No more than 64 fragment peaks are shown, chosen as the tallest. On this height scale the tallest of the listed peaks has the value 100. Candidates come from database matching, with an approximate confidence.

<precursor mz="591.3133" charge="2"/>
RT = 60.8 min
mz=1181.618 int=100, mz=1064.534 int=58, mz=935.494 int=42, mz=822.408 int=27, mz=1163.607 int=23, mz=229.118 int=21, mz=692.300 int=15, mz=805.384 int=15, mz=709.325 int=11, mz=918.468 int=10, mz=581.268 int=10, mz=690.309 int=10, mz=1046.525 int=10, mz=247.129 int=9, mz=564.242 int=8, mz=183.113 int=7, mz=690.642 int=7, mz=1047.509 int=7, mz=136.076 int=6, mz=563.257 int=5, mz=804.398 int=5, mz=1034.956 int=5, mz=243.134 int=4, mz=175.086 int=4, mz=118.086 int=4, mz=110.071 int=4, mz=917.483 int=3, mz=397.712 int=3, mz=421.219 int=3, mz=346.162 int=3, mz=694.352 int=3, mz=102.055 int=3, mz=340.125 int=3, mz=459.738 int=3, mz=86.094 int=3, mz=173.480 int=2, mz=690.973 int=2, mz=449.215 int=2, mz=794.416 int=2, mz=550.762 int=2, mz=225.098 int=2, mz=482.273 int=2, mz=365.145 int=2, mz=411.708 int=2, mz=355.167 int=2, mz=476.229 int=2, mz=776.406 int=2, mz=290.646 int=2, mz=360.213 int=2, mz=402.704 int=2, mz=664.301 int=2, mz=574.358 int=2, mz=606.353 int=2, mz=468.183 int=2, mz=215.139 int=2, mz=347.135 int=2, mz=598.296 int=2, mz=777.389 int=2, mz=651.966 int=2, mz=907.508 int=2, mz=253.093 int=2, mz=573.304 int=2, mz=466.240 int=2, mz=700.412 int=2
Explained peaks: 118.086 (y1) | 247.129 (y2) | 360.213 (y3) | 466.240 (b4) | 581.268 (b5) | 709.325 (b6) | 355.167 (b6^2) | 822.408 (b7) | 411.708 (b7^2) | 935.494 (b8) | 1064.534 (b9) | 229.118 (y2-18) | 449.215 (b4-17) | 563.257 (b5-18) | 564.242 (b5-17) | 692.300 (b6-17) | 346.162 (b6-18^2) | 804.398 (b7-18) | 805.384 (b7-17) | 402.704 (b7-18^2) | 917.483 (b8-18) | 918.468 (b8-17) | 459.738 (b8-17^2) | 1046.525 (b9-18) | 1047.509 (b9-17) | 794.416 (a7) | 1181.618 (parent) | 215.139 (int(LE-28)) | 225.098 (int(SH)) | 243.134 (int(LE)) | 253.093 (int(HD)) | 340.125 (int(SHD)) | 468.183 (int(SHDQ)) | 102.055 (E immonium) | 110.071 (H immonium)
Likeliest peptide: QLSHDQLLEV
Confidence in the match: confident, 99%
Modified residues: none
Molecular formula: C51H84N14O18
Calculated monoisotopic mass: 1180.6088 Da
Precursor mass error: +2.7 ppm
Cleavages seen: 6 of 9
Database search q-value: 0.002
Taxon: Homo sapiens
Measured neutral mass: 1180.612 Da

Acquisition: In terms of species, the sample is from Homo sapiens. Conditions of this sample: run type: fraction series; strain: SK-N-MC expressing HLA-A*02:01; material: cells; health: Ewing sarcoma; treatment: untreated; extract: HLA class I peptides (bb7.2 immunoprecipitation); fraction: 1. The peptides were not produced by a protease digestion step. Tandem mass spectra were obtained on Orbitrap Fusion.